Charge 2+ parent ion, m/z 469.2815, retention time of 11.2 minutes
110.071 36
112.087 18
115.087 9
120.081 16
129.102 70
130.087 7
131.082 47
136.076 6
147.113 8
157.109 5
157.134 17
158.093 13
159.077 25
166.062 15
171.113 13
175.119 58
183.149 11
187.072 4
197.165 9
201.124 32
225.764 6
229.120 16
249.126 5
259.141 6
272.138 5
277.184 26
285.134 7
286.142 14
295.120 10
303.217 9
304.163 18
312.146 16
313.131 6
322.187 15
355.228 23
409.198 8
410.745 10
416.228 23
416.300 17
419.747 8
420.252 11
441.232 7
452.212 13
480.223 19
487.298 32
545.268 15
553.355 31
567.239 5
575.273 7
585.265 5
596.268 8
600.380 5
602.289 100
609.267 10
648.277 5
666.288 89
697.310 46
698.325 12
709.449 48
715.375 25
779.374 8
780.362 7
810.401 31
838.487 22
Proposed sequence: VEGVHLKR [99%]
Modified residues: none | Monoisotopic mass: 936.5505 Da | Backbone bonds with an ion: 7 of 7 | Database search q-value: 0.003 | Order not shown by the fragments: none
Annotation:
175.12,y1
709.45,y6
110.07,immonium H
201.12,a2
553.36,y4
277.18,y4^2+
355.23,y6^2+
838.49,y7
112.09,immonium R-NH3
416.30,y3
229.12,b2
286.14,b3
158.09,y1-NH3
410.75,y7-H2O^2+
303.22,y2
419.75,y7^2+
157.11,y1-H2O

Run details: Digested with trypsin. Fragmented using HCD.